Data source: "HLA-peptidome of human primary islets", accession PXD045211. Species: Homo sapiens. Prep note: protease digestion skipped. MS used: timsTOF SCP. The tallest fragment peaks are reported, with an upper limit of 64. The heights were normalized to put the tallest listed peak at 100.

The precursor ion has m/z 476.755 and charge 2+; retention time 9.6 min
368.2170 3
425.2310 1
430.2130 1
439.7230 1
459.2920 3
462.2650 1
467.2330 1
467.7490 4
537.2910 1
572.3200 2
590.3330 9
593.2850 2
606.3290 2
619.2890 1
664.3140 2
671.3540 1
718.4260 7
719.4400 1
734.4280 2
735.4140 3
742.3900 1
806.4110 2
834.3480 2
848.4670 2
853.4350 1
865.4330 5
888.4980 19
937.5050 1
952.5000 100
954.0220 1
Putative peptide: SM[Oxidation]KMVAAAK
Estimated confidence: favoured
Other candidates: SMKM[Oxidation]VAAAK (outside chance)
Source protein: ATP synthase F(1) complex subunit gamma, mitochondrial (ATP5F1C, P36542) | Residues: 47-55 | Protein's organism: Homo sapiens | Precursor neutral mass: 951.495 Da
Explained peaks, assuming the first:
430.2130 → b4-CH4SO
459.2920 → y5
467.7490 → precursor-H2O++
590.3330 → y6
664.3140 → b6
671.3540 → b7-CH4SO
718.4260 → y7
719.4400 → y7 13C
742.3900 → b8-CH4SO
952.5000 → precursor